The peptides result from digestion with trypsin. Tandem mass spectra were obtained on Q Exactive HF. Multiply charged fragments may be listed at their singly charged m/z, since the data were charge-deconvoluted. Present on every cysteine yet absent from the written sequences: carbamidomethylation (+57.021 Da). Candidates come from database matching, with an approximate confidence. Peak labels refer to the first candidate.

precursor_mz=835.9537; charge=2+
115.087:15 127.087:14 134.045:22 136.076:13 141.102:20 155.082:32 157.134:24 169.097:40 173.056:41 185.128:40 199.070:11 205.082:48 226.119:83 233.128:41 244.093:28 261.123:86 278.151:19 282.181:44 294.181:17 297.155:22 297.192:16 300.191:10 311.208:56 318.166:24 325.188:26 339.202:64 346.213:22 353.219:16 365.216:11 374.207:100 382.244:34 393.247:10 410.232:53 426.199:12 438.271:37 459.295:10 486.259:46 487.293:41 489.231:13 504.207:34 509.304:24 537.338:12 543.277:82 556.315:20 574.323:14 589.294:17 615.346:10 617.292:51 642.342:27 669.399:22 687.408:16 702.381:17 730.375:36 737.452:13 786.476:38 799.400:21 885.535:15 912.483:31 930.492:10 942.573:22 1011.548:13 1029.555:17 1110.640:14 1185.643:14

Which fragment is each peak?
134.045 = y1+; 205.082 = y2+; 318.166 = y3+; 486.259 = y5+; 543.277 = y6+; 642.342 = y7+; 173.056 = b2+; 244.093 = b3+; 504.207 = b5+; 617.292 = b6+; 730.375 = b7+; 930.492 = b9+; 1029.555 = b10+; 1185.643 = b12+; 799.400 = b8-H2O+; 912.483 = b9-H2O+; 1011.548 = b10-H2O+; 589.294 = a6+; 702.381 = a7+; 226.119 = int GAP; 282.181 = int PAL; 300.191 = int SLV; 325.188 = int VGPA; 339.202 = int GPAL; 353.219 = int VVGP; 374.207 = int PYI; 487.293 = int PYIL; 574.323 = int PYILS; 687.408 = int PYILSL; 136.076 = Y immonium

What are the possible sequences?
#1 DGAPYILSLVVGPALAD	secure, 99%

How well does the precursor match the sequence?
The theoretical m/z is 835.9536, which gives an error of +0.1 ppm.

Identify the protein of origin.
Stress-response A/B barrel domain-containing protein (BJF96_g3860, A0A2J8EEQ1), residues 128 to 144.